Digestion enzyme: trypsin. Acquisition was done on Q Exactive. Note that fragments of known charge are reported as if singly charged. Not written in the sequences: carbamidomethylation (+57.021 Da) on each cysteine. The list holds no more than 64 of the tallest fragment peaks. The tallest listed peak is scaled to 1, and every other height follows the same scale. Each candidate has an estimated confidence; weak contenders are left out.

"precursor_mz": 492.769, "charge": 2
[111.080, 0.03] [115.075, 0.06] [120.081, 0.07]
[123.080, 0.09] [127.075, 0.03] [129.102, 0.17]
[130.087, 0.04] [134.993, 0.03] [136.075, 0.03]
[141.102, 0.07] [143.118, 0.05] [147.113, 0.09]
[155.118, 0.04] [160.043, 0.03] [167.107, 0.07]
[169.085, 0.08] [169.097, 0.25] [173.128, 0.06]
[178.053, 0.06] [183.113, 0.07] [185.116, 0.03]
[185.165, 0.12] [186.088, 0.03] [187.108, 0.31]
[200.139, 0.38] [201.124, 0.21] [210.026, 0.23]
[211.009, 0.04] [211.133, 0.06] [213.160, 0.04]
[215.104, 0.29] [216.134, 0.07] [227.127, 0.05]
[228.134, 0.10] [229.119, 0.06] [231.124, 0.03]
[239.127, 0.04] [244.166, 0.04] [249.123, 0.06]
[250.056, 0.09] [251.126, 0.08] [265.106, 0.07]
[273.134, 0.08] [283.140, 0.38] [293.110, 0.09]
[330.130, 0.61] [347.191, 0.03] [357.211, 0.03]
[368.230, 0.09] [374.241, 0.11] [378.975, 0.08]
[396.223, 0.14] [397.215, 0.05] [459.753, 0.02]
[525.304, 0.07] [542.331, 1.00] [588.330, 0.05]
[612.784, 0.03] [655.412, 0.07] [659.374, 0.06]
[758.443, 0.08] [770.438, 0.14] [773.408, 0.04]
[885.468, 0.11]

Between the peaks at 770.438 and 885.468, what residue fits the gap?
The residue mass of aspartate (D) is 115.027, which matches the gap of 115.030.

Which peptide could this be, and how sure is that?
VDDIPANLK
Confidence: fairly high

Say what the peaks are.
129.10 (y1-H2O), 130.09 (y1-NH3), 141.10 (int(PA-CO)), 147.11 (y1), 169.10 (int(PA)), 186.09 (int(AN)), 187.11 (a2), 200.14 (int(NL-CO)), 201.12 (int(DI-CO)), 215.10 (b2), 228.13 (int(NL)), 229.12 (int(DI)), 283.14 (int(PAN)), 330.13 (b3), 357.21 (y3-NH3), 374.24 (y3), 396.22 (int(IPAN)), 525.30 (y5-NH3), 542.33 (y5), 655.41 (y6), 770.44 (y7), 885.47 (y8)

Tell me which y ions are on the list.
y1, y3, y5, y6, y7 and y8.

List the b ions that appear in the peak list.
b2 and b3.